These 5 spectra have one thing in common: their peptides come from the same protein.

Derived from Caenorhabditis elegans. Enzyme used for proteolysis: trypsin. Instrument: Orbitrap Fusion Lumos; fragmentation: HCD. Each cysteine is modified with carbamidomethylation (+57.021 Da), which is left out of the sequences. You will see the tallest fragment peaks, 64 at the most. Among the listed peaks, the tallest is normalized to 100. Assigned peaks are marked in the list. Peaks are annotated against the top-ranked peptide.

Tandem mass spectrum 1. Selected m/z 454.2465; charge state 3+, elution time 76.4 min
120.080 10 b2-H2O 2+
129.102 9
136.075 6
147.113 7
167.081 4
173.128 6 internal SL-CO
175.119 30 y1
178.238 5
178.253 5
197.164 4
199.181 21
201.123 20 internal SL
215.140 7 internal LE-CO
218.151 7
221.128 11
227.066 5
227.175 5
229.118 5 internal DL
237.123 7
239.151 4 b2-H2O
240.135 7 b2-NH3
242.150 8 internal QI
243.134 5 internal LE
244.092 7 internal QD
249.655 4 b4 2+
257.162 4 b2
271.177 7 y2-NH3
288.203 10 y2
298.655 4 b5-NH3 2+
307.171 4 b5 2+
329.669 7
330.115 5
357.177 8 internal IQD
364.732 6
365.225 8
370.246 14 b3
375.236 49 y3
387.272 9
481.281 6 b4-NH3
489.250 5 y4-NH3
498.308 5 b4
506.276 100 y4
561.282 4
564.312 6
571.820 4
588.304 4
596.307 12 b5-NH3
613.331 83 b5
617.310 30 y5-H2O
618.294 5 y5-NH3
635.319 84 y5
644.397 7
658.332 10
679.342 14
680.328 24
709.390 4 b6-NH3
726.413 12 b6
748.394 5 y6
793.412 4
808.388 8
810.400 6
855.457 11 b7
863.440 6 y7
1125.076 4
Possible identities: {"KQIQDLEMSLR": "high"}

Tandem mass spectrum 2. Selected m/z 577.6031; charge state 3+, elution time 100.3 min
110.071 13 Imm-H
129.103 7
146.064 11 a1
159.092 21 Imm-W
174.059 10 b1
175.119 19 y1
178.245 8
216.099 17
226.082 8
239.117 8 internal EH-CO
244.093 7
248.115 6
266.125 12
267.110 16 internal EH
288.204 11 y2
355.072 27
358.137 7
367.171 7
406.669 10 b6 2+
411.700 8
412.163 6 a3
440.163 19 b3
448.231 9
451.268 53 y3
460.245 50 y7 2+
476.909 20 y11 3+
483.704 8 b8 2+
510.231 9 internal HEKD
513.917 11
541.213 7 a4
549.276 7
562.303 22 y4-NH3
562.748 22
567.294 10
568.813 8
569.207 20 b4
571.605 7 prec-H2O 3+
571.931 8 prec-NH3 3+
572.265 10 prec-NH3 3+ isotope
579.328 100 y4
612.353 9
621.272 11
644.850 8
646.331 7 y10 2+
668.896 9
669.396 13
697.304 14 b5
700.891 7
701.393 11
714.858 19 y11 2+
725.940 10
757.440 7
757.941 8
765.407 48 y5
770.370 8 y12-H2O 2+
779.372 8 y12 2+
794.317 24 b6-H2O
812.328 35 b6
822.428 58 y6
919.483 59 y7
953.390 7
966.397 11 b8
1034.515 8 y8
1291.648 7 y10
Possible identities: {"(ac)-MEHEKDPGWQYLR": "high"}

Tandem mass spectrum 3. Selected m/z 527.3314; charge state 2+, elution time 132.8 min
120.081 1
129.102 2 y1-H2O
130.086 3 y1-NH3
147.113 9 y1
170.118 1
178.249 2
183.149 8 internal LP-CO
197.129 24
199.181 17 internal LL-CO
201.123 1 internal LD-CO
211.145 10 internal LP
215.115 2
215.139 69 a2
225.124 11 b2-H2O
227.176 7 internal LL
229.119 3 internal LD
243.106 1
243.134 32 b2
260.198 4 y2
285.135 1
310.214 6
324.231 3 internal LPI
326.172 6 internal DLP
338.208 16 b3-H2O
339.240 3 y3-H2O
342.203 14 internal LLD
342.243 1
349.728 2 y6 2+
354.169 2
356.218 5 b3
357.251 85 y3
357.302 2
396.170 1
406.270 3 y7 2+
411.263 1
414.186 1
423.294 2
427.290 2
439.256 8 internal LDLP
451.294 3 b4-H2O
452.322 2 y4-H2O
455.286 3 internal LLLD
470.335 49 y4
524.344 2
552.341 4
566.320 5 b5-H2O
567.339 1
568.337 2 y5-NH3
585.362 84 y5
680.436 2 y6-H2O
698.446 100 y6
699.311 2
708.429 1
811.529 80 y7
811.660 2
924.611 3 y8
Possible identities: {"ELLLDLPIK": "high"}

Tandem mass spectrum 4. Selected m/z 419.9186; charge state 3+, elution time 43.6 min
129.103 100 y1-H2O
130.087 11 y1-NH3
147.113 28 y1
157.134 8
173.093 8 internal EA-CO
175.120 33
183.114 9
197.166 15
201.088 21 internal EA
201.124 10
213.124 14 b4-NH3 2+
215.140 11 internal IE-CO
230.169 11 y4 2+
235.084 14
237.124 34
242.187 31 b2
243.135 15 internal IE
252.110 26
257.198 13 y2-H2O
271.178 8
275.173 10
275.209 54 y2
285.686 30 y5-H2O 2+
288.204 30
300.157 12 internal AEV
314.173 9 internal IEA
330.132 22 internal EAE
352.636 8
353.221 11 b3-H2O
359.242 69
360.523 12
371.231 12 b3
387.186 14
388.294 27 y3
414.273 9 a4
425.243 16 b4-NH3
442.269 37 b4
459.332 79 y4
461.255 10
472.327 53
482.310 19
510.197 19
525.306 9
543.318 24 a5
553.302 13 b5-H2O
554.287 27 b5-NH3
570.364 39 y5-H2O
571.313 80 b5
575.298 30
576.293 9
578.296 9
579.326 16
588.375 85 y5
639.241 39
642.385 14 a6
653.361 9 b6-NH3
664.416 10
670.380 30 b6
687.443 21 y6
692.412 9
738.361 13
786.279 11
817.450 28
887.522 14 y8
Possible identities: {"KIEAEVEALKK": "high"}

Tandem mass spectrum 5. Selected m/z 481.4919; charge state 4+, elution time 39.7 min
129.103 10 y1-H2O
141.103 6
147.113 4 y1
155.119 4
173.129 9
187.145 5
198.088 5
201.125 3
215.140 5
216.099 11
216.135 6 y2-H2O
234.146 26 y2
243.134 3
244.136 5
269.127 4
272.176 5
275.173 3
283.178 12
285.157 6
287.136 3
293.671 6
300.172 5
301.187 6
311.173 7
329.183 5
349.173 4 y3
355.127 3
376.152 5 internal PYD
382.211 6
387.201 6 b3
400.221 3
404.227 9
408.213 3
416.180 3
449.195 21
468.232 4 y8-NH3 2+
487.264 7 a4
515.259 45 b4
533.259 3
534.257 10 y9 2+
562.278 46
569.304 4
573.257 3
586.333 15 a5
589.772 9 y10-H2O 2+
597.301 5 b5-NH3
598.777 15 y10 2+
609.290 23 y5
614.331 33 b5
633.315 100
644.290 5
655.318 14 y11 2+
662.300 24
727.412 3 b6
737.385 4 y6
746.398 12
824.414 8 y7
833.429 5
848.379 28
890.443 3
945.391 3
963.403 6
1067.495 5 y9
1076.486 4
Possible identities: {"TREQVLEDQSKPYDSK": "high"}

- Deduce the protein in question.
  Myosin-4 (unc-54, P02566).